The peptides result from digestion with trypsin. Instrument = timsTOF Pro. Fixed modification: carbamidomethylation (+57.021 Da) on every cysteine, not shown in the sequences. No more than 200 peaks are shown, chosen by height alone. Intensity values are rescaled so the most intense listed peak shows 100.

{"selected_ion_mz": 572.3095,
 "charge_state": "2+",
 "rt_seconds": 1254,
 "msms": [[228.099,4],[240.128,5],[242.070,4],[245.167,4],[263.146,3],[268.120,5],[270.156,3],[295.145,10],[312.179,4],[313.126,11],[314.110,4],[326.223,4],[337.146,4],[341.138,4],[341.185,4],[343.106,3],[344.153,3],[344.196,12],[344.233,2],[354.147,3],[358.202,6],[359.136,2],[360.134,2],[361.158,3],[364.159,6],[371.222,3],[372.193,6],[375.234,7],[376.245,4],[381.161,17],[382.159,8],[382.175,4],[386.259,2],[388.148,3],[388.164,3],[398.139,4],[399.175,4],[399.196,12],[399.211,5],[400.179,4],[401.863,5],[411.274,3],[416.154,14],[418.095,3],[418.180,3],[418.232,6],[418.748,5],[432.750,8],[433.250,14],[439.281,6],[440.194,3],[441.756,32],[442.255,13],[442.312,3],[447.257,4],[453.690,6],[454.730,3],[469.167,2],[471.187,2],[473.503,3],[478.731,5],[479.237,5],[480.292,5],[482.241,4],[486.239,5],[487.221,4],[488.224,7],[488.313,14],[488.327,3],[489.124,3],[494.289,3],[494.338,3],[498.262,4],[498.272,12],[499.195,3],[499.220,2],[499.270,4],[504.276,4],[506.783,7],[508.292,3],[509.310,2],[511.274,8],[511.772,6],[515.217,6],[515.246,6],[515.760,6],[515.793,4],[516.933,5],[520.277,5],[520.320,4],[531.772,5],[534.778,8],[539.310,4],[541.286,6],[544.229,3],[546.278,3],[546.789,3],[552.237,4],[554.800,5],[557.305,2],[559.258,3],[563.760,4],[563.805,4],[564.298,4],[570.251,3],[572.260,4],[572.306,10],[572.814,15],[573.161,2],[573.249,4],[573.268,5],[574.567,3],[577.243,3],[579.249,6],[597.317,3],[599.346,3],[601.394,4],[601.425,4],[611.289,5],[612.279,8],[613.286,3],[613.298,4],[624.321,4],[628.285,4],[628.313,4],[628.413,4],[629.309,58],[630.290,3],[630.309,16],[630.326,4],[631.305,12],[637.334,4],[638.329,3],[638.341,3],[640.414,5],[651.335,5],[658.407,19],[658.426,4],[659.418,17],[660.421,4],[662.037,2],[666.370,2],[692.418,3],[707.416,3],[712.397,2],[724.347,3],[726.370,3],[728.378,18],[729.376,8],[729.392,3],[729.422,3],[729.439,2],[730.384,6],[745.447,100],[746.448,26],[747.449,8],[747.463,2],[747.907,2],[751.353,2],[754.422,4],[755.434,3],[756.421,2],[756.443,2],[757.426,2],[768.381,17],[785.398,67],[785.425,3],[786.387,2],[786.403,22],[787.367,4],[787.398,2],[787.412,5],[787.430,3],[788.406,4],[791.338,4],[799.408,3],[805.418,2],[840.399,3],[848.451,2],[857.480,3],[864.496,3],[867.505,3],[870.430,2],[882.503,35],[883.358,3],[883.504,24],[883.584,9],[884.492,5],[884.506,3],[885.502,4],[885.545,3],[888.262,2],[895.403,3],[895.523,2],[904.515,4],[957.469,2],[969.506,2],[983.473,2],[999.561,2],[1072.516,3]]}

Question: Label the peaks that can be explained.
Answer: y(3) (375.234), y(4) (488.313), y(5) (601.394), y(6) (658.426), y(7) (745.447), y(8) (882.503), y(8)++ (441.756), b(3) (399.175), b(9) (969.506), y(3)-NH3 (358.202), y(6)-H2O (640.414), y(8)-H2O (864.496), y(8)-H2O++ (432.750), y(8)-NH3++ (433.250), y(9)-NH3++ (506.783), b(3)-H2O (381.161), parent-NH3++ (563.805), parent++ (572.306), internal SGLL (371.222), y(8)++ iso1 (442.255), y(7) iso1 (746.448), y(7) iso2 (747.449), y(8) iso1 (883.504), y(8) iso2 (884.506)

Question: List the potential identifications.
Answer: NFHSGLLLSR
Posterior probability: 99%
Next best: nothing close

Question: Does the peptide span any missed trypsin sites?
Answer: Zero missed sites.

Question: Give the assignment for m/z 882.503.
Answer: Assignment for m/z 882.503: y(8), i.e. the last 8 residues (HSGLLLSR), charge 1+.

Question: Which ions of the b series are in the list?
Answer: b3 and b9.